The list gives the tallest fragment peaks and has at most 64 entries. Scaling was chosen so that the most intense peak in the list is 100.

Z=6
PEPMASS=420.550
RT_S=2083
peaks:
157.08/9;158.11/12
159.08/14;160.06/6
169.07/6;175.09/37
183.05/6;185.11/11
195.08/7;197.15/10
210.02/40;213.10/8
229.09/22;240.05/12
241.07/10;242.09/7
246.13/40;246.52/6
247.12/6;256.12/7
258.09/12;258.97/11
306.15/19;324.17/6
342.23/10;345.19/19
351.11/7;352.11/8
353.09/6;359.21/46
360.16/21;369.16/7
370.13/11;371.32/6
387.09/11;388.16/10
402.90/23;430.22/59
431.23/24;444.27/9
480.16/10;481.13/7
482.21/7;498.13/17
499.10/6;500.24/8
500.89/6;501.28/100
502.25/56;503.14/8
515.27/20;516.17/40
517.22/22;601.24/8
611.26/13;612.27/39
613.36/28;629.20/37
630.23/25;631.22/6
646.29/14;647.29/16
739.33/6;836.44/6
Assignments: y1-H2O (157.08), y1-NH3 or b3²⁺ (158.11), y1 (175.09), y2-NH3 (229.09), y2 (246.13), y5²⁺ (258.09), y3 (345.19), b4 (430.22), b4+i (431.23), y4 (444.27), y5 (515.27), y7 (739.33), y8 (836.44)
Sequence: KSVDDYHEC(cam)HLAKVPSHAVVAR 90%
Modified residues: carbamidomethylation on C9; Formula: C109H172N34O33S; Cleavages seen: 8 of 21; Observed mass: 2517.256 Da; Residues whose order the peaks leave open: K1-D4, D5-V14, S16-H17

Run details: Digest: trypsin. Fragmentation mode: HCD. Fragment tolerance: 0.5 m/z.